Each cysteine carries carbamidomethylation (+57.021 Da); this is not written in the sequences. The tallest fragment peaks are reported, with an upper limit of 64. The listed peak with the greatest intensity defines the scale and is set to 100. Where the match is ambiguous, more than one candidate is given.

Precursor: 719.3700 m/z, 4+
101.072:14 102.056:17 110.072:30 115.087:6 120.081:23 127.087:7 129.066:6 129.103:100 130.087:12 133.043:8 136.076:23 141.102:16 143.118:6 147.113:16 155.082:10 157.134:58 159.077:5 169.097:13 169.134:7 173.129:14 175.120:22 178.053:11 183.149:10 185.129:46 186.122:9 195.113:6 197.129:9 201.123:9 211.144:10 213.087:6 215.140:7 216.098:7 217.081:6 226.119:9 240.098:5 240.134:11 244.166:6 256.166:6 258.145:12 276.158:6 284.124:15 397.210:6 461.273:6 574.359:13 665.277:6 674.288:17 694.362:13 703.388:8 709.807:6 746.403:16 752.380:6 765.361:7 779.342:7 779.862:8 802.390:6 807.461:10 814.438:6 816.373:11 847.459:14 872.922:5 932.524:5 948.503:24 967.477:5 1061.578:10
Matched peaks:
ion	m/z
y(1)	147.113
y(2)	276.158
y(4)	461.273
y(5)	574.359
y(7)	746.403
y(8)	847.459
y(9)	948.503
y(10)	1061.578
b(2)	185.129
b(3)	256.166
y(1)-H2O	129.103
y(1)-NH3	130.087
y(2)-H2O	258.145
a(2)	157.134
internal-APA	240.134
internal-PAD	284.124
internal-PADL	397.210
immonium Q	101.072
immonium E	102.056
immonium H	110.072
Likeliest peptide: ALAPADLMEHHSGSQGPLLTTGDLGKEK via the M+1 peak
Match confidence: very likely
Runners-up: none
Chemical formula: C123H201N35O42S
Bonds covered: 10 of 27
Taxon: Homo sapiens
Neutral mass: 2873.451 Da (M+1 peak)
Order taken from the database: A1-L2, P4-L18, G22-D23, G25-K26

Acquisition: The sample was sourced from Homo sapiens. Conditions of this sample: material: peripheral blood mononuclear cells; treatment: inflammatory stimulation; extract: nuclear proteins; method: Q Exactive LC-MS/MS. Digestion protease: trypsin. These are HCD spectra.